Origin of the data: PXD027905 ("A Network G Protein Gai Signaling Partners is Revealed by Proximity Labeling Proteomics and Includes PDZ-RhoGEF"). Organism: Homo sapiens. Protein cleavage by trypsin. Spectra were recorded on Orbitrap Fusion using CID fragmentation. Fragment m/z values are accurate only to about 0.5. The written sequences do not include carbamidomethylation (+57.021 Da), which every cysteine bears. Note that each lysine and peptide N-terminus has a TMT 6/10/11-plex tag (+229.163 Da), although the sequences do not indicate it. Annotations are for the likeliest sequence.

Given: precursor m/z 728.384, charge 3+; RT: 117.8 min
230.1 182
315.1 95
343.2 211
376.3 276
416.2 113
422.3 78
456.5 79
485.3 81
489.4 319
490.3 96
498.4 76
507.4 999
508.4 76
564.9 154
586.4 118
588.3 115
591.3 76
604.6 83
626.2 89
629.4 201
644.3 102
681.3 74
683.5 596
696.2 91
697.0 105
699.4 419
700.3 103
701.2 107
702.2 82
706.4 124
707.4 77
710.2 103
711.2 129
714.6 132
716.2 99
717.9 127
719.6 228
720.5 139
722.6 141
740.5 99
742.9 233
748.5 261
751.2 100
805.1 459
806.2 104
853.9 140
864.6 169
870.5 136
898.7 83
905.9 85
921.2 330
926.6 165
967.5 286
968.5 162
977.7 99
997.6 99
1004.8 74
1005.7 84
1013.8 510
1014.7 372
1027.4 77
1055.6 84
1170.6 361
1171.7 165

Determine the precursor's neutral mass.
The neutral mass is 2182.130 Da, from (m/z − 1.00728) × 3.

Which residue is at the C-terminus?
Arginine (R)

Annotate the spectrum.
416.2 → y4
699.4 → y6
507.4 → y9++
564.9 → y10++
629.4 → y11++
751.2 → y14++
864.6 → y17++
921.2 → y18++
343.2 → b1
456.5 → b2
683.5 → b5
740.5 → b6
926.6 → b8
1055.6 → b9
1170.6 → b10
742.9 → b13++
681.3 → y6-H2O
498.4 → y9-H2O++
485.3 → a3
700.3 → y6 isotope
1171.7 → b10 isotope

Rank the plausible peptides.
{"LLGGLGGEEDTGRPWGPSR": "99%"}

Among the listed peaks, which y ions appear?
y4, y6, y9, y10, y11, y14, y17 and y18.